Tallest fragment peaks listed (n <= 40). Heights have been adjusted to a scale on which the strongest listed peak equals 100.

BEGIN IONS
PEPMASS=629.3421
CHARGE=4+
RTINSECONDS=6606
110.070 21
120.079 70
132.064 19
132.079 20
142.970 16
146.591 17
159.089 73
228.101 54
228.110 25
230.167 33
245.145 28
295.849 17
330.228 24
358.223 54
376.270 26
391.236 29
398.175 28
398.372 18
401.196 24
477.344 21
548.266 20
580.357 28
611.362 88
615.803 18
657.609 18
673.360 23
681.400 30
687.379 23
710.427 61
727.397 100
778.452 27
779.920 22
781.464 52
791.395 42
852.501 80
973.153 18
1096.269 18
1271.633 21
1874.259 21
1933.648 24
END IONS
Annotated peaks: y7 (791.395); b1 (358.223); b4 (611.362); b5 (710.427); b6 (781.464); b7 (852.501); y7-CH4SO (727.397); y11-CH4SO (1271.633); a1 (330.228); PWN internal (398.175); immonium F (120.079); immonium W (159.089); intact tag (230.167)
Candidate: (+229.16)-QPVGVAAIITPWNFPSAM(+15.99)ITR, probability 0.90
Calculated mass: 2513.3667 Da | Mass error: -10.9 ppm | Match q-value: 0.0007 | Protein match: Succinate-semialdehyde dehydrogenase, mitochondrial (Aldh5a1, Q8BWF0) | Neutral mass: 2513.339 Da

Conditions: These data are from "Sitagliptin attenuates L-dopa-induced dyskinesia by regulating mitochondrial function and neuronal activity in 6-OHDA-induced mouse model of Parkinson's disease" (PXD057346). The analysed material came from Mus musculus. Conditions of this sample: run type: fraction series; material: striatum; mixed conditions: vehicle + L-dopa and sitagliptin + L-dopa; fraction: fraction 07. enzyme=trypsin. Instrument used: Orbitrap Exploris 240. Fragmentation used: HCD.